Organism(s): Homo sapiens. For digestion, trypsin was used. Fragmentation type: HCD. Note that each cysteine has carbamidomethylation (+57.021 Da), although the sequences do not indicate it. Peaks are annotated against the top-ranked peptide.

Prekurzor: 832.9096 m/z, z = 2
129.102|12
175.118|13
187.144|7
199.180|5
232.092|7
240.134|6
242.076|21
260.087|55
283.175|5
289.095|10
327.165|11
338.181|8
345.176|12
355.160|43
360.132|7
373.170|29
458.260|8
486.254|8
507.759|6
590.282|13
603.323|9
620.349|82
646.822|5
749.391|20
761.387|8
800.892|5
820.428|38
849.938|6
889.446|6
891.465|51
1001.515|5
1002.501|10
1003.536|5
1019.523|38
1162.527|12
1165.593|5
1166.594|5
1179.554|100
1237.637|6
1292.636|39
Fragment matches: 175.118 [y1]; 232.092 [a3]; 242.076 [b3-H2O]; 260.087 [b3]; 283.175 [int(PGK)]; 289.095 [int(CQ)]; 338.181 [y2]; 345.176 [a4]; 355.160 [b4-H2O]; 360.132 [int(CQA)]; 373.170 [b4]; 458.260 [a5]; 486.254 [b5]; 590.282 [y10^2]; 603.323 [y5-NH3]; 620.349 [y5]; 646.822 [y11^2]; 749.391 [y6]; 820.428 [y7]; 891.465 [y8]; 1001.515 [y9-H2O]; 1002.501 [y9-NH3]; 1019.523 [y9]; 1162.527 [y10-NH3]; 1179.554 [y10]; 1292.636 [y11]
Proposed peptides: {"DGSLICQAAEPGKYR": 0.99}
Elemental formula: C70H113N21O24S
Theoretical neutral mass: 1663.7988 Da
Error: +3.5 ppm
Intensity explained: 88%
Backbone bonds with an ion: 10 of 14
From protein: Myomesin-2 (MYOM2, P54296)
Residues: 190-204
Organism: Homo sapiens
Precursor neutral mass: 1663.805 Da
Stretches of unproven order: D1-S3, P11-K13